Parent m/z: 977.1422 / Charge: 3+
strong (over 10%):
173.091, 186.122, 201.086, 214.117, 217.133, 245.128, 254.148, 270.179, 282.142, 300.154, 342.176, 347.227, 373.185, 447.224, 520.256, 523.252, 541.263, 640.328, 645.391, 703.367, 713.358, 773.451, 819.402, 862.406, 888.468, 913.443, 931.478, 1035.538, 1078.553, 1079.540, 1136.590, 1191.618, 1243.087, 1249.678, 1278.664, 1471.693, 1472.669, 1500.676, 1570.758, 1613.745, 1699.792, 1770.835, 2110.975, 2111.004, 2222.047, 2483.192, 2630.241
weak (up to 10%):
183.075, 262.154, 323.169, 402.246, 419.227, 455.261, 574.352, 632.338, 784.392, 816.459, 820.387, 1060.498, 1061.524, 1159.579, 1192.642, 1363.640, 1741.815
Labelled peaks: 347.23 y3; 574.35 y5; 645.39 y6; 773.45 y7; 888.47 y8; 1035.54 y9; 1136.59 y10; 1249.68 y11; 1471.69 y12; 1570.76 y13; 1699.79 y14; 1770.84 y15; 2111.00 y19; 2483.19 y22; 2630.24 y23; 201.09 b2; 300.15 b3; 447.22 b4; 819.40 b7; 1060.50 b10; 1159.58 b11; 2222.05 y20-NH3; 183.08 b2-H2O; 282.14 b3-H2O; 173.09 a2; 419.23 a4; 217.13 internal FP-CO; 245.13 internal FP; 373.19 internal PFQ; 520.26 internal FPFQ; 541.26 internal PGSVAE
First choice: EAVFPFQPGSVAEVC[+119.0041]ITFDQANLTVK
Confidence: fairly confident, 90%
Precursor mass error: +0.3 ppm
Explained intensity: 63%
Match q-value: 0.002
From protein: Galectin-1 (LGALS1, P09382)
Protein positions: 75-100
Species: Homo sapiens
Precursor neutral mass: 2928.405 Da
Order not shown by the fragments: E1-A2, P5-Q7, P8-S10, N22-L23, T24-K26

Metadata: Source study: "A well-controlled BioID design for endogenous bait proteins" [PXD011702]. Derived from Homo sapiens. The study develops a BioID proximity-labelling design for endogenous p53 in which a T2A-BirA* module is knocked into the TP53 locus and a base editor converts T2A cleavage into a p53-BirA* fusion, giving isogenic control and bait populations. Endogenous-design samples are compared with forced overexpression of p53-BirA* and parental controls by label-free quantification after doxorubicin treatment, in biological triplicate. Recorded for this sample: strain: HCT116; material: cells; treatment: doxorubicin and biotin; dose: doxorubicin 1 µM; biotin 50 µM; time: 24 h; medium: McCoy's 5A with dialyzed FBS; extract: streptavidin enrichment of biotinylated proteins. The protein sample was treated with trypsin for digestion. Instrument = Q Exactive. Fragment peaks have been charge-reduced to 1+ wherever their charge could be determined.